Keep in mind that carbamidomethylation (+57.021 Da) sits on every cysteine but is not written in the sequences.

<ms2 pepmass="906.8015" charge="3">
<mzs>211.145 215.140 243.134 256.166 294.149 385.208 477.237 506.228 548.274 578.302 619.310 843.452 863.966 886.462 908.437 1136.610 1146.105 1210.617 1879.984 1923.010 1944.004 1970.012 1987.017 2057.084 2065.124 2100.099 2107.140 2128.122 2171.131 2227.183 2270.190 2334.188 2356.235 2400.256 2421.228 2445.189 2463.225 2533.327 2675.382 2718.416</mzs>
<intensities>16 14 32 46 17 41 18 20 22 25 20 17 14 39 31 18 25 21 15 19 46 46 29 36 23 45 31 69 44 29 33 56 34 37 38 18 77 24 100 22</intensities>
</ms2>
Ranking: not identified
Neutral mass: 2717.383 Da

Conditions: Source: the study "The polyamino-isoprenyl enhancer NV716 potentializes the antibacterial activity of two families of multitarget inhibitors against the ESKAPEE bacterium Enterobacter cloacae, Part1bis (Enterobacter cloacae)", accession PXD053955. The biological source of the sample is Enterobacter cloacae. Sample conditions: strain: ATCC 23355; material: cell lysate; extract: streptavidin enrichment of click-labelled proteins. Peptides were generated by digestion with trypsin. The instrument in this experiment was Q Exactive Plus. These are deconvoluted peaks, so an ion of higher charge, the precursor included, can appear at its 1+ m/z.